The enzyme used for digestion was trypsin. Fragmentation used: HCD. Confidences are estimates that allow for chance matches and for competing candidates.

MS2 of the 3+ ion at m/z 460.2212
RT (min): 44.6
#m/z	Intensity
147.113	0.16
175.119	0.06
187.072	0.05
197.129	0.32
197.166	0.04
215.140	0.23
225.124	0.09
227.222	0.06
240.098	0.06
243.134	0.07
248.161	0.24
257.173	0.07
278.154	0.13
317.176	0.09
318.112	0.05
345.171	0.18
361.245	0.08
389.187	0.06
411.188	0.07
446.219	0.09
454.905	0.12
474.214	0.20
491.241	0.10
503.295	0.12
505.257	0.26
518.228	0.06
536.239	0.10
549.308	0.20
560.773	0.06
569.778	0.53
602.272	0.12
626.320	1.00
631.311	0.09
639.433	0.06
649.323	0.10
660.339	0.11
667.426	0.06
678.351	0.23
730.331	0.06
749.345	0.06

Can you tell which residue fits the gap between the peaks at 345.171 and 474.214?
Taking the difference yields 129.043, in agreement with glutamate (E), residue mass 129.043.

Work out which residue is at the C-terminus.
Lysine (K)

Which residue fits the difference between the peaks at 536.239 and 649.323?
A residue mass of 113.084, that of leucine or isoleucine (L/I), matches the observed gap of 113.084.

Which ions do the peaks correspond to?
147.113 is y1 +K | 278.154 is y2 +M | 536.239 is y4 +EE | 649.323 is y5 +L | 345.171 is b3 +RGM | 474.214 is b4 +E | 602.272 is b5 +Q | 730.331 is b6 +Q | 389.187 is y3-H2O | 518.228 is y4-H2O | 631.311 is y5-H2O | 317.176 is a3 | 446.219 is a4 | 318.112 is internal GME

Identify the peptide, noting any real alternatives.
RGMEQQLEEMK
ID confidence: 99%

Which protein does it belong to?
Myosin-9a isoform X1 (myh9a, A0A8M2BD16), residues 1532 to 1542.

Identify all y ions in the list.
y1, y2, y4 and y5.